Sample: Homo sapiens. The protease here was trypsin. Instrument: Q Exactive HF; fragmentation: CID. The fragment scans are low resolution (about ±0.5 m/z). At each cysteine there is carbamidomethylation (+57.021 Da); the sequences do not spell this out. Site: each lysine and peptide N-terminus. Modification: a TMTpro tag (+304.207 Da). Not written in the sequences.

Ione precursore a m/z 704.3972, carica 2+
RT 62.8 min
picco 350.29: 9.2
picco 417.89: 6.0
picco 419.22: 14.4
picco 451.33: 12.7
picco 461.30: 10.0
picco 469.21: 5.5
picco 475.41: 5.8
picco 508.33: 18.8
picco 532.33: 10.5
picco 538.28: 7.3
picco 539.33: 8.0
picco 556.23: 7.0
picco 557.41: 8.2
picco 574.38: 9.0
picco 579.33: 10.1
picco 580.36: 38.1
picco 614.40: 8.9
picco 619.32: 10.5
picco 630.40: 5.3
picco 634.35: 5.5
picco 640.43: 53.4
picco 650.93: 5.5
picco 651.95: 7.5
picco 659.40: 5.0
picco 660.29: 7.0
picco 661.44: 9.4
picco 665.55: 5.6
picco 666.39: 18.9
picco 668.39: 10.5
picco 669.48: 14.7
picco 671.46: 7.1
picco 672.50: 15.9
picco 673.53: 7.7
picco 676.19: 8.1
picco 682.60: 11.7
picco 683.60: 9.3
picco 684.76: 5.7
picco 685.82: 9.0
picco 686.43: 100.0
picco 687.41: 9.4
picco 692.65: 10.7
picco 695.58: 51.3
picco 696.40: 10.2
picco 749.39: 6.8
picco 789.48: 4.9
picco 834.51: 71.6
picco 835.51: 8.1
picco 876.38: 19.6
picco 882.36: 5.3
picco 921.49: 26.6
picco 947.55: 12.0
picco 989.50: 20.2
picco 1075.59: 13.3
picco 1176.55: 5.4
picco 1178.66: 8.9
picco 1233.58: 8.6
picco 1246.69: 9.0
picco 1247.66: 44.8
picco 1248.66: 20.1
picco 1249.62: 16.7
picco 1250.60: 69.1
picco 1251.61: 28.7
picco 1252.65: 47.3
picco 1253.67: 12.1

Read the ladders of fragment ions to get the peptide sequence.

Precursor m/z 704.3972 at 2+ works out to 1406.780 Da neutral mass.

Start at 19.018 (water plus a proton) and follow the y series from the C-terminus:
y(n) 461.30: +442.28 = a gap that this step does not resolve
y(n) 574.38: +113.08 = L/I
y(n) 789.48: +215.10 = a gap consistent with N + T, or Q + S
y(n) 876.38: +86.90 = S
y(n) 989.50: +113.12 = L/I
Last y ion to MH+: 418.29 = N with the terminal +304.21

b ions, from the N-terminus, starting at a proton (1.007):
b1 419.22: +418.21 = N with the terminal +304.21
b2 532.33: +113.11 = L/I
b3 619.32: +86.99 = S
b5 834.51: +215.19 = a gap consistent with N + T, or Q + S
b6 947.55: +113.04 = L/I
b7 1075.59: +128.04 = Q
b8 1176.55: +100.96 = T
b9 1233.58: +57.03 = G
Step from the last b ion to MH+ less water: 156.20 = R

Putting the steps together: NLS[gap 215.19]LQTGR. This is not a full sequence. L is written for L/I.

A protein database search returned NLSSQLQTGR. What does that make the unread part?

215.19 Da is SQ, whose residues add up to 215.091.
The whole peptide comes to 1406.780 Da, against 1406.780 measured.

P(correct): 0.99
Fragment matches:
  461.30 y4
  574.38 y5
  789.48 y7
  876.38 y8
  989.50 y9
  419.22 b1
  532.33 b2
  619.32 b3
  834.51 b5
  947.55 b6
  1075.59 b7
  1176.55 b8
  1233.58 b9
  556.23 y5-H2O
  695.58 precursor-H2O++
  835.51 b5 isotope